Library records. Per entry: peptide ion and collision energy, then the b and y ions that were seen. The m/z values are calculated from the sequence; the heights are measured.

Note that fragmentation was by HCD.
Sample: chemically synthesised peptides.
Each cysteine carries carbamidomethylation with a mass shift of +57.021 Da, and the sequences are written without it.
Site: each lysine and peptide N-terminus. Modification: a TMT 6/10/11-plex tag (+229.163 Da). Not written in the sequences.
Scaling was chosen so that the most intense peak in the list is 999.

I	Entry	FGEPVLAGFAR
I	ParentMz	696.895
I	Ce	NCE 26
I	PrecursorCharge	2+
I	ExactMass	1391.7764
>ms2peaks
175.119 270 (y1)
246.156 30 (y2)
377.239 340 (b1)
434.260 80 (b2)
450.246 60 (y4)
521.283 60 (y5)
563.303 909 (b3)
634.367 40 (y6)
660.355 30 (b4)
759.424 210 (b5)
830.488 999 (y8)
872.508 210 (b6)
943.545 200 (b7)
959.531 80 (y9)
1000.567 200 (b8)
1016.552 430 (y10)
1147.635 100 (b9)
1218.672 240 (b10)

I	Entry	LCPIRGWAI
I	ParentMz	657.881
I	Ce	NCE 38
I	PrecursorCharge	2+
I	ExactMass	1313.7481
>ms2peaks
132.102 220 (y1)
203.139 330 (y2)
343.254 729 (b1)
435.265 659 (b5²⁺)
463.776 150 (b6²⁺)
503.285 989 (b2)
556.815 310 (b7²⁺)
592.334 410 (b8²⁺)
600.338 90 (b3)
602.341 130 (y5)
713.422 589 (b4)
812.478 629 (y7)
972.508 999 (y8)

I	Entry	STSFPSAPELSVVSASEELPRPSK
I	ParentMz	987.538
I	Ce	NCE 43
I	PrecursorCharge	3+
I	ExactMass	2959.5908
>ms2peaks
317.202 280 (b1)
376.276 130 (y1)
407.261 70 (y5²⁺)
418.250 300 (b2)
463.308 70 (y2)
463.803 130 (y6²⁺)
505.282 799 (b3)
528.324 50 (y7²⁺)
560.361 509 (y3)
652.350 999 (b4)
715.396 100 (y11²⁺)
749.403 70 (b5)
764.930 100 (y12²⁺)
813.514 210 (y5)
836.435 390 (b6)
907.472 599 (b7)
914.523 70 (y15²⁺)
926.598 210 (y6)
1027.570 60 (y17²⁺)
1055.641 100 (y7)
1133.568 110 (b9)
1271.716 130 (y9)
1342.753 110 (y10)
1429.785 280 (y11)
1528.853 160 (y12)

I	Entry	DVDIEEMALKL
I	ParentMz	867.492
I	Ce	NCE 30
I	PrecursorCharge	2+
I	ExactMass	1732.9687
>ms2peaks
345.197 450 (b1)
444.266 250 (b2)
489.360 440 (y2)
559.292 989 (b3)
602.444 240 (y3)
672.377 210 (b4)
673.481 190 (y4)
801.419 250 (b5)
801.944 999 (b10²⁺)
804.521 190 (y5)
930.462 200 (b6)
933.564 140 (y6)
1061.502 140 (b7)
1062.607 230 (y7)
1132.539 180 (b8)
1175.691 390 (y8)
1245.623 180 (b9)
1290.718 200 (y9)

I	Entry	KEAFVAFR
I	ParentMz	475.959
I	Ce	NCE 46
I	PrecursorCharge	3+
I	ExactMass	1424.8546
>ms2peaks
175.119 999 (y1)
294.218 70 (b1²⁺)
322.187 160 (y2)
358.739 599 (b2²⁺)
393.224 150 (y3)
394.258 849 (b3²⁺)
467.792 679 (b4²⁺)
492.293 140 (y4)
517.326 140 (b5²⁺)
639.361 80 (y5)
710.398 240 (y6)
716.471 60 (b2)
787.508 80 (b3)
839.441 80 (y7)

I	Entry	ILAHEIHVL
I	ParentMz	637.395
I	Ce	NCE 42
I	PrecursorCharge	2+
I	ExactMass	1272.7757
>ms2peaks
231.170 50 (y2)
332.721 709 (b4²⁺)
343.254 330 (b1)
368.229 120 (y3)
397.242 879 (b5²⁺)
453.784 120 (b6²⁺)
456.338 370 (b2)
522.314 90 (b7²⁺)
527.375 999 (b3)
664.434 380 (b4)
793.477 709 (b5)
906.561 200 (b6)

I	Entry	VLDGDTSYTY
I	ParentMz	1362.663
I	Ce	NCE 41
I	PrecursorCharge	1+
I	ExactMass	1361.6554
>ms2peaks
182.081 30 (y1)
283.129 20 (y2)
329.239 999 (b1)
442.323 270 (b2)
557.350 699 (b3)
614.371 80 (b4)
729.398 599 (b5)
830.446 80 (b6)
917.478 40 (b7)

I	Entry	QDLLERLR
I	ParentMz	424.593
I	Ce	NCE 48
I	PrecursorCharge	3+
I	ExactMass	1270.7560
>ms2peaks
175.119 450 (y1)
222.656 70 (y3²⁺)
287.177 10 (y4²⁺)
288.203 170 (y2)
343.719 30 (y5²⁺)
358.229 360 (b1)
400.261 80 (y6²⁺)
444.304 10 (y3)
473.256 999 (b2)
573.347 20 (y4)
586.340 80 (b3)
686.431 10 (y5)
699.424 10 (b4)

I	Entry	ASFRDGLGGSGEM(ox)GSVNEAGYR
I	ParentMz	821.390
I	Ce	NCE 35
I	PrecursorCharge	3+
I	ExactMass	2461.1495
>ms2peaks
175.119 651 (y1)
301.207 232 (b1)
338.182 58 (y2)
346.208 128 (b4²⁺)
388.239 105 (b2)
395.204 244 (y3)
403.722 779 (b5²⁺)
432.232 81 (b6²⁺)
466.241 999 (y4)
488.774 23 (b7²⁺)
517.285 105 (b8²⁺)
535.308 105 (b3)
545.796 116 (b9²⁺)
589.312 151 (b10²⁺)
595.283 197 (y5)
617.823 186 (b11²⁺)
682.344 871 (b12²⁺)
709.326 488 (y6)
755.862 93 (b13²⁺)
784.372 128 (b14²⁺)
806.436 139 (b5)
808.395 360 (y7)
827.888 174 (b15²⁺)
877.422 139 (b16²⁺)
895.427 267 (y8)
934.444 186 (b17²⁺)
952.448 871 (y9)
976.541 46 (b7)
998.965 139 (b18²⁺)
1033.563 46 (b8)
1034.484 81 (b19²⁺)
1062.995 81 (b20²⁺)
1081.482 70 (y21²⁺)
1090.584 70 (b9)
1099.484 151 (y10)
1144.526 70 (b21²⁺)
1234.638 46 (b11)
1285.548 46 (y12)
1363.680 93 (b12)
1656.728 35 (y17)

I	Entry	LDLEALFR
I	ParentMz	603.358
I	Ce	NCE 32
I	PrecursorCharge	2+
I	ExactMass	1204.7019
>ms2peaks
175.119 969 (y1)
322.187 90 (y2)
343.254 300 (b1)
435.271 50 (y3)
458.281 999 (b2)
506.309 729 (y4)
571.365 160 (b3)
635.351 100 (y5)
700.408 769 (b4)
748.435 869 (y6)
771.445 879 (b5)
863.462 380 (y7)
884.529 879 (b6)
1031.597 320 (b7)

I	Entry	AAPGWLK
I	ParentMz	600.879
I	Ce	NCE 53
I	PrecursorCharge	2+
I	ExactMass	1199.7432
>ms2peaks
301.207 999 (b1)
372.244 340 (b2)
376.276 300 (y1)
469.297 20 (b3)
489.360 140 (y2)
526.319 120 (b4)
675.439 30 (y3)
712.398 20 (b5)
732.461 30 (y4)
829.513 40 (y5)

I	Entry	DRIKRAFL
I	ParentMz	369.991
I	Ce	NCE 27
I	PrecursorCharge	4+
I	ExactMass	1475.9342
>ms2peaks
132.102 238 (y1)
251.153 349 (b2²⁺)
279.170 79 (y2)
324.552 63 (b4³⁺)
345.197 507 (b1)
376.585 111 (b5³⁺)
378.255 999 (y7³⁺)
400.264 143 (b6³⁺)
432.287 317 (y5²⁺)
449.287 349 (b7³⁺)
488.829 428 (y6²⁺)
506.309 79 (y4)

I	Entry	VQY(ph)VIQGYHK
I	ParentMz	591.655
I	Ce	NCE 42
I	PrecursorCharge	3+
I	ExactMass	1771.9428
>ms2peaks
257.171 799 (y2²⁺)
329.239 300 (b1)
338.703 70 (y3²⁺)
367.213 100 (y4²⁺)
376.276 999 (y1)
431.243 10 (y5²⁺)
457.297 809 (b2)
487.785 10 (y6²⁺)
513.335 509 (y2)
676.398 80 (y3)
700.327 569 (b3)
733.419 210 (y4)
799.395 390 (b4)
861.478 40 (y5)
912.479 120 (b5)
974.562 30 (y6)
1040.538 30 (b6)
1097.559 30 (b7)

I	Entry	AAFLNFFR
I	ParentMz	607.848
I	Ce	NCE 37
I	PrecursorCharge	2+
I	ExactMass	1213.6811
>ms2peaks
175.119 739 (y1)
301.207 320 (b1)
322.187 90 (y2)
372.244 330 (b2)
469.256 80 (y3)
519.313 699 (b3)
583.299 90 (y4)
632.397 490 (b4)
696.383 110 (y5)
746.440 999 (b5)
843.451 150 (y6)
893.508 330 (b6)
914.488 320 (y7)
1040.577 140 (b7)